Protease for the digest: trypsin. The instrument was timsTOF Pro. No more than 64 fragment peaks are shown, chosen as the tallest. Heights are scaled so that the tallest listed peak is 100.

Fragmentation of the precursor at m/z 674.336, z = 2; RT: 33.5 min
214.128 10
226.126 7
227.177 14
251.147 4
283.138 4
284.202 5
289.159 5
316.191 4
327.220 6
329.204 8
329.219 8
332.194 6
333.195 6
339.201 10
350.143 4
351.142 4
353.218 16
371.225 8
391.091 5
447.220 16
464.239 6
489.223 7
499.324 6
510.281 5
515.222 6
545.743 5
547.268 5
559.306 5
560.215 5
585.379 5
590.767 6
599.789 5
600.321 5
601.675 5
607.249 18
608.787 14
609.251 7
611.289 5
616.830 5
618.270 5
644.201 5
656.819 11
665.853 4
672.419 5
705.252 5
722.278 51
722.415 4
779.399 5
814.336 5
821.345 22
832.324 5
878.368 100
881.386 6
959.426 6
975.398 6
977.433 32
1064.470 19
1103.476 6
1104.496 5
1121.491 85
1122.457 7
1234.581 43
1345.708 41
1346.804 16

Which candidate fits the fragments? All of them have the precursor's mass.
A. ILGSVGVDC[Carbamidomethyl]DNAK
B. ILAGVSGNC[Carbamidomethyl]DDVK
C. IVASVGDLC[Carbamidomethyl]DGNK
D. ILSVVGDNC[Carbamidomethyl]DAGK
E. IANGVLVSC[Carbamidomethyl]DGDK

(A)
Matched b and y fragment ions: 14 for A, 3 for B, 8 for C, 3 for D and 1 for E.

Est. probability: 99%
Explained peaks: y8+ (878.368), y11+ (1121.491), y6+ (722.278), y12+ (1234.581), y9+ (977.433), y7+ (821.345), y10+ (1064.470), y5+ (607.249), b4-H2O+ (353.218), y4+ (447.220), b2+ (227.177), y12-H2O++ (608.787), b4+ (371.225), y9++ (489.223), y11-H2O+ (1103.476), y9-H2O+ (959.426), y3+ (332.194), y6-NH3+ (705.252), b3+ (284.202), internal-DC[Carbamidomethyl]D (391.091)